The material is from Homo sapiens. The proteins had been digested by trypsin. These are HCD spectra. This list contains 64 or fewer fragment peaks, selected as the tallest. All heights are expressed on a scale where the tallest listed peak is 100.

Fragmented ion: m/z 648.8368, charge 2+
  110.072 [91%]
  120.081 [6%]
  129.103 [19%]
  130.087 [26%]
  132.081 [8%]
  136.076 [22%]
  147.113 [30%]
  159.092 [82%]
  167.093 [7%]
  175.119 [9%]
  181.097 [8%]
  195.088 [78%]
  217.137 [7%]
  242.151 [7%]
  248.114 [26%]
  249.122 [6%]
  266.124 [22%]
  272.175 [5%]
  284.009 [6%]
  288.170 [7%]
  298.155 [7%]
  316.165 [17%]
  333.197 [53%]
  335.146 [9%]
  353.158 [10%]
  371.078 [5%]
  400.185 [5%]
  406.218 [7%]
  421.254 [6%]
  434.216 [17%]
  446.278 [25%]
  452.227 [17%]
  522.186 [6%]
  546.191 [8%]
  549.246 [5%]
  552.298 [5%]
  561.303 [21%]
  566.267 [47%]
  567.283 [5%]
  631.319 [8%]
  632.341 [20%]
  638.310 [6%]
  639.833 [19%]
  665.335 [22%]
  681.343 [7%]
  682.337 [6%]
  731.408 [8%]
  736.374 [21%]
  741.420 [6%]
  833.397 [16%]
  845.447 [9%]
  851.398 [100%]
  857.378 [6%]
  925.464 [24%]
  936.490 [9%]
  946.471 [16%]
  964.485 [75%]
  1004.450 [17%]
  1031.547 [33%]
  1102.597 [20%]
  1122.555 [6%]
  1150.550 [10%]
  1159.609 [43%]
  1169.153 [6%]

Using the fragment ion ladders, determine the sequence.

The precursor has m/z 648.8368 and charge 2+, which gives a neutral mass of 1295.659 Da.

y ions in order from the C-terminus, measured from water plus a proton (19.018):
y1 147.113: +128.095 = K
y3 446.278: +299.165 = a gap consistent with L/I + W
y4 561.303: +115.025 = D
y5 632.341: +71.038 = A
y6 731.408: +99.067 = V
y7 845.447: +114.039 = N
y9 1031.547: +186.100 = a gap consistent with S + V
y10 1102.597: +71.050 = A
y11 1159.609: +57.012 = G
Beyond the last y ion, up to the whole peptide (MH+): 137.06 = H

b fragments, read from the N-terminus, starting with one proton (1.007):
b2 195.088: +194.081 = a gap consistent with G + H
b3 266.124: +71.036 = A
b4 353.158: +87.034 = S
b5 452.227: +99.069 = V
b6 566.267: +114.040 = N
b7 665.335: +99.068 = V
b8 736.374: +71.039 = A
b9 851.398: +115.024 = D
b10 964.485: +113.087 = L/I
Delta mass, final b ion to full peptide (MH+ minus water): 314.17 = a gap consistent with K + W

Joining the ladders at b 964.485 and y 147.113: 186.08 = W

The peptide that matches is HGASVNVADLWK, with a calculated mass of 1295.662 Da. The mass differences alone cannot distinguish L from I.

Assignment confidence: secure, 99%
Matched peaks: 110.072 [imm H]; 129.103 [y1-H2O]; 130.087 [y1-NH3]; 147.113 [y1]; 159.092 [imm W]; 167.093 [a2]; 195.088 [b2]; 248.114 [b3-H2O]; 266.124 [b3]; 316.165 [y2-NH3]; 335.146 [b4-H2O]; 353.158 [b4]; 400.185 [internal NVAD]; 434.216 [b5-H2O]; 446.278 [y3]; 452.227 [b5]; 549.246 [b6-NH3]; 561.303 [y4]; 566.267 [b6]; 632.341 [y5]; 639.833 [prec-H2O^2]; 665.335 [b7]; 731.408 [y6]; 736.374 [b8]; 833.397 [b9-H2O]; 845.447 [y7]; 851.398 [b9]; 936.490 [a10]; 946.471 [b10-H2O]; 964.485 [b10]; 1031.547 [y9]; 1102.597 [y10]; 1159.609 [y11]